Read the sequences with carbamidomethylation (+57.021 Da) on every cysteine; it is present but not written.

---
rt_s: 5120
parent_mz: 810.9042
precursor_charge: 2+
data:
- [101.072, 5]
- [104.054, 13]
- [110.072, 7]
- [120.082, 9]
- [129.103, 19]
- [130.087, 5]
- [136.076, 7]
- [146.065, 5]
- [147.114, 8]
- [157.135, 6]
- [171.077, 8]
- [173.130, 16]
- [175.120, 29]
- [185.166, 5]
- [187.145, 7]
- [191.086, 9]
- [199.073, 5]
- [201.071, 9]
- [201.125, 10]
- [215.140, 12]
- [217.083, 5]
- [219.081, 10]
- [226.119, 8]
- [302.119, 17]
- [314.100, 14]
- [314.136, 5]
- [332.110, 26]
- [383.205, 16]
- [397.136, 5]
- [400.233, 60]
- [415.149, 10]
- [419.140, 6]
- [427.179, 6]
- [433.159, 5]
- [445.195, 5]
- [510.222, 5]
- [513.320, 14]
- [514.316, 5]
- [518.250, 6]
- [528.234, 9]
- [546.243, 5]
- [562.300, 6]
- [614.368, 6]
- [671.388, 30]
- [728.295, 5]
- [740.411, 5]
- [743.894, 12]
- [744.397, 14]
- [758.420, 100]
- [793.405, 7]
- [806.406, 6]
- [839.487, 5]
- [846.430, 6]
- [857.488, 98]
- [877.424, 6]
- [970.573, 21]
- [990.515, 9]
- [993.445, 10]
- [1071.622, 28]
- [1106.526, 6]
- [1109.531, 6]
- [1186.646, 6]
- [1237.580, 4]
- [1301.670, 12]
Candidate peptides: {"MSTN[Deamidated]DTIVSGTLPQR": "99%"}
Modifications: deamidation on N4
Elemental formula: C66H113N19O26S
Precursor error: +7.0 ppm
Intensity explained: 69%
Bonds covered: 12 of 14
Species: Homo sapiens
Order not shown by the fragments: M1-S2, P13-Q14
Matched peaks:
101.072,imm(Q)
104.054,imm(M)
175.120,y1
187.145,internal-TI-CO
191.086,a2
199.073,internal-TN[Deamidated]-H2O
201.071,b2-H2O
215.140,internal-TI
217.083,internal-TN[Deamidated]
219.081,b2
226.119,internal-PQ
302.119,b3-H2O
314.100,internal-TN[Deamidated]D-H2O
332.110,internal-TN[Deamidated]D
383.205,y3-NH3
400.233,y3
419.140,internal-STN[Deamidated]D
433.159,internal-TN[Deamidated]DT
445.195,internal-N[Deamidated]DTI
513.320,y4
614.368,y5
671.388,y6
740.411,y7-H2O
758.420,y7
857.488,y8
970.573,y9
1071.622,y10
1186.646,y11
1301.670,y12

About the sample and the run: Derived from Homo sapiens. Fragment ions were generated by HCD.